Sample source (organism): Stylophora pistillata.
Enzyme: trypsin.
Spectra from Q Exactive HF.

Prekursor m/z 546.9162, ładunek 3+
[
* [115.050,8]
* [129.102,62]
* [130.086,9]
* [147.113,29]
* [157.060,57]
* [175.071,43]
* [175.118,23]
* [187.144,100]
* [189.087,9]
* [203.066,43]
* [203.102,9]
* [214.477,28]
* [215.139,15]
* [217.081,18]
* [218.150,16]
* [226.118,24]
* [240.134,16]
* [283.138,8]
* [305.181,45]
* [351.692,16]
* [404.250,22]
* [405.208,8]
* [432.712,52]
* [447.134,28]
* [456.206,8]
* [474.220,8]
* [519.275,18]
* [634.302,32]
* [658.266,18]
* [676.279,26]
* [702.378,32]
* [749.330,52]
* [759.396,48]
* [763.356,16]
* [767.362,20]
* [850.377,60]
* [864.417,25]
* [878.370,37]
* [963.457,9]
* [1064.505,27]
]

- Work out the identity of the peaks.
  y1-18 129.102, y1-17 130.086, y1 147.113, a2 175.071, TI-28 internal 187.144, TD-28 internal 189.087, b2 203.066, TI internal 215.139, TD internal 217.081, y2 218.150, y3 305.181, y4 404.250, b4 447.134, DEKT internal 474.220, y5 519.275, y6 634.302, b6-18 658.266, b6 676.279, y7 749.330, y8 850.377, y9 963.457, y10 1064.505

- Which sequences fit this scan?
  SDDEKTITDDDVSAK
How sure: near certain, 99%

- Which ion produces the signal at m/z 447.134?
  The ion b4 gives the peak at m/z 447.134; it corresponds to the first 4 residues (SDDE), charge 1+.